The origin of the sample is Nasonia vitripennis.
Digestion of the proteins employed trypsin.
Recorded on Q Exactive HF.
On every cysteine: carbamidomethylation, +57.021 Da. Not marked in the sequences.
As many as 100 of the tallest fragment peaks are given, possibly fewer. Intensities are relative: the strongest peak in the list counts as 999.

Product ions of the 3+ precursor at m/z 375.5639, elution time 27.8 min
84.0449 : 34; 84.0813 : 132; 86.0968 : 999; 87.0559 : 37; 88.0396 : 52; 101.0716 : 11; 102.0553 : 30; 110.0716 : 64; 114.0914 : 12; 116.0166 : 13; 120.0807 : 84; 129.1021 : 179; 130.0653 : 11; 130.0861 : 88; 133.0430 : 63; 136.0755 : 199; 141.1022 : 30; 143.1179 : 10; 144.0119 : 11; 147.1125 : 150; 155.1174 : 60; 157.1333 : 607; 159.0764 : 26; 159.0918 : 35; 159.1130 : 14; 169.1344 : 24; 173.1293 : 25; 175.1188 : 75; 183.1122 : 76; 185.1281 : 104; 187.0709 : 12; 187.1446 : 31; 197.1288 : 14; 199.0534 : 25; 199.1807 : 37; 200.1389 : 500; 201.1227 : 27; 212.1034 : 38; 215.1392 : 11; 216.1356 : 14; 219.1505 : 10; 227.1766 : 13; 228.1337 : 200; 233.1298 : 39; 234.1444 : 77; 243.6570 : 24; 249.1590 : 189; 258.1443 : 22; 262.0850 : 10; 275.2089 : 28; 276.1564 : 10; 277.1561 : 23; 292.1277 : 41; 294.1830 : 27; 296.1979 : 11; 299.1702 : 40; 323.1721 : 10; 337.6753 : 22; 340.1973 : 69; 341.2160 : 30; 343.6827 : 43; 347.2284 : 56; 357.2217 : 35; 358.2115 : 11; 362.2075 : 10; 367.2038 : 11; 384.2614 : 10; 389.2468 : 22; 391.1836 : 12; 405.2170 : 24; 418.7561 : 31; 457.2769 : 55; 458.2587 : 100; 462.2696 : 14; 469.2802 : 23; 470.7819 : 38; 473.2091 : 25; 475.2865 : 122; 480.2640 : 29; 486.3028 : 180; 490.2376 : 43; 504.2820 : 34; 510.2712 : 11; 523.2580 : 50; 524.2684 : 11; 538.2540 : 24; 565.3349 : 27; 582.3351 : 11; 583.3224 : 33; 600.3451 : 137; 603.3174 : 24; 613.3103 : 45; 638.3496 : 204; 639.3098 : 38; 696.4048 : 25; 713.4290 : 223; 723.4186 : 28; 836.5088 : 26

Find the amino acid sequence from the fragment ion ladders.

The precursor appears at m/z 375.5639 with charge 3+; its neutral mass is 1123.670 Da.

We read the y series from the C-terminus, starting from water plus a proton (19.018):
y1 147.1125: +128.0947 = K
y2 275.2089: +128.0964 = K
y3 389.2468: +114.0379 = N
y4 486.3028: +97.0560 = P
y5 600.3451: +114.0423 = N
y6 713.4290: +113.0839 = L/I
The whole peptide (MH+) lies 411.25 above the last y ion, matching an unread stretch

From a start of one proton (1.007), the b ions read from the N-terminal end:
b2 185.1281: +184.1208 = a gap (could be A + L/I, in either order)
b3 299.1702: +114.0421 = N

Joining the ladders at b 299.1702 and y 713.4290: 113.09 = L/I

Result: <184.1208>NLLNPNKK, incomplete where a mass is shown. L = Leu or Ile.

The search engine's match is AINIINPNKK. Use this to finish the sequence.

AI accounts for the 184.1208 gap (calc. 184.121).
Peptide mass: 1123.671 Da (calculated).

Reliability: firm, 99%
Explained peaks:
147.1125: y1
275.2089: y2
389.2468: y3
486.3028: y4
243.6570: y4^2+
600.3451: y5
713.4290: y6
357.2217: y6^2+
470.7819: y8^2+
185.1281: b2
299.1702: b3
129.1021: y1-H2O
130.0861: y1-NH3
469.2802: y4-NH3
583.3224: y5-NH3
696.4048: y6-NH3
462.2696: y8-NH3^2+
157.1333: a2
199.1807: internal II-CO
200.1389: internal IN-CO
212.1034: internal NP
227.1766: internal II
228.1337: internal IN
340.1973: internal PNK
341.2160: internal INI
84.0813: imm. K-NH3
86.0968: imm. L/I
87.0559: imm. N